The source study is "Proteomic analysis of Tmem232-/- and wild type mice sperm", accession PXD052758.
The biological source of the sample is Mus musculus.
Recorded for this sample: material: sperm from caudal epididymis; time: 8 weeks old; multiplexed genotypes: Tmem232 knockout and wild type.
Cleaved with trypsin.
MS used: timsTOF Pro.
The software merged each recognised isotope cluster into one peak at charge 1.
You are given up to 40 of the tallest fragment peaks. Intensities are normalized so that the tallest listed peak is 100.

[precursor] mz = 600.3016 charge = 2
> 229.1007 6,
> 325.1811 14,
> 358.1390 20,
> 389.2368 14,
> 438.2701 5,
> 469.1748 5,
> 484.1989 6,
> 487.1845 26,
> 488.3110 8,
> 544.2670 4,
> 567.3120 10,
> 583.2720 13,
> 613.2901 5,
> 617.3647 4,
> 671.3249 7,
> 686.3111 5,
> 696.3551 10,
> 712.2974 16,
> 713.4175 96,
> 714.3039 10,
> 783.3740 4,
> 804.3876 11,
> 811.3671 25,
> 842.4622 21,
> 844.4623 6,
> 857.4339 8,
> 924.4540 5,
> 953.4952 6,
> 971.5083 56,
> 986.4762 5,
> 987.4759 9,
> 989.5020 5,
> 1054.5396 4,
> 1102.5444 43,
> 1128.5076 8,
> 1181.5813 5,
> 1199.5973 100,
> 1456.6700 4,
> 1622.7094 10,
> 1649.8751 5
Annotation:
ion	m/z
y3	389.24
y4	488.31
y6	713.42
y7	842.46
y8	971.51
y9	1102.54
b2	229.10
b3	358.14
b4	487.18
b6	712.30
b7	811.37
b8	924.45
y8-H2O	953.50
b4-H2O	469.17
a7	783.37
prec	1199.60
int(PQVI)	438.27
int(PQVIE)	567.31
Suggested sequence: PMEEPQVIEK - 99%
PTMs: none; Theoretical neutral mass: 1198.5904 Da; Precursor error: -1.4 ppm; Intensity explained: 74%; Bond coverage: 7 of 9; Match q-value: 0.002; Protein match: Phospholipid hydroperoxide glutathione peroxidase GPX4 (Gpx4, O70325); Observed mass: 1198.589 Da; Peptide ends: one end was not made by the enzyme; Order taken from the database: P5-Q6, E9-K10